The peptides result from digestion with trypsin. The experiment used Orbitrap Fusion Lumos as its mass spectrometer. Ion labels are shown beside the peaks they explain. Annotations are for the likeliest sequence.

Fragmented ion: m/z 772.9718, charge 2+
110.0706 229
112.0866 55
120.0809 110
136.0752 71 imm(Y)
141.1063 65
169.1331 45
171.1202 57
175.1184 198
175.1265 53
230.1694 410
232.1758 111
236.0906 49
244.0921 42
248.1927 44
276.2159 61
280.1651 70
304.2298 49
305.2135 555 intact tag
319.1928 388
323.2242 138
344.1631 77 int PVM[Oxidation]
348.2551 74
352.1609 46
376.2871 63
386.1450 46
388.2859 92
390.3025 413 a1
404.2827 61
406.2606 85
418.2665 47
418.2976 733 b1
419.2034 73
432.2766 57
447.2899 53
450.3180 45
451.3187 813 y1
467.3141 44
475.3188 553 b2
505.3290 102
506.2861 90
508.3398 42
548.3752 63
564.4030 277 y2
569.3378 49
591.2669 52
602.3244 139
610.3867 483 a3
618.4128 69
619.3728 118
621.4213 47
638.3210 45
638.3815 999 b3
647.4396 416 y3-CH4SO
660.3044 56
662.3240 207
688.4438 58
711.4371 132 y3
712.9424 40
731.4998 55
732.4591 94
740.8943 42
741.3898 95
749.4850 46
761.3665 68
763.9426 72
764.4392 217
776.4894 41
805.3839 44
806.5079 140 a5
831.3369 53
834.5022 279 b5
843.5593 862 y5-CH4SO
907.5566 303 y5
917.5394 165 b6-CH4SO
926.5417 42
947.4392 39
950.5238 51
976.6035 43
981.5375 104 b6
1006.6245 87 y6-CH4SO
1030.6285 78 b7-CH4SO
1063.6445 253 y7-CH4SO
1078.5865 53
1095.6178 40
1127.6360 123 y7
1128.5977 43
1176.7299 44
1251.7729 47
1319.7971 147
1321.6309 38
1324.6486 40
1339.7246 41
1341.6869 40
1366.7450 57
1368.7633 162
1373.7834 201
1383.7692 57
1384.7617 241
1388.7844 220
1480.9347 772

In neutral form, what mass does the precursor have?
Taking the proton mass 1.00728 off the m/z and then multiplying by 2 gives 1543.929 Da.

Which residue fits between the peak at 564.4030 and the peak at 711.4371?
Gap 147.0341: methionine (M) with oxidation, residue mass 147.0354.

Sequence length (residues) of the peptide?
Peptide length = 8 residues.

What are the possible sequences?
[TMTpro]-IGYPVM[Oxidation]IK[TMTpro] (confidence 99%)

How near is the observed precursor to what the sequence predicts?
-0.2 ppm, based on a calculated m/z of 772.9719.